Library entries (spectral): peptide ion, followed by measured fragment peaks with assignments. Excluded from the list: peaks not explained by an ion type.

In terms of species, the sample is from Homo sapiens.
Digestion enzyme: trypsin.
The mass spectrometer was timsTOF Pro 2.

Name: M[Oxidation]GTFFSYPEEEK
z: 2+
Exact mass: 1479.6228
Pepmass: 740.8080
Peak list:
453.180=21 (b4);
582.234=16 (b5-H2O);
631.287=68 (y5);
794.350=41 (y6);
881.382=100 (y7);
1028.447=38 (y8);
1175.512=42 (y9);
1276.549=26 (y10)
END
Probability: 90%

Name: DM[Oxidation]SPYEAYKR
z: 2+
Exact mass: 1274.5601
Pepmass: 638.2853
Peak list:
263.068=14 (b2);
606.292=20 (precursor-CH4SO++);
666.351=43 (y5);
810.302=12 (b7);
812.387=23 (y6-NH3);
829.434=84 (y6);
926.472=100 (y7);
1013.523=94 (y8)
END
Probability: 99%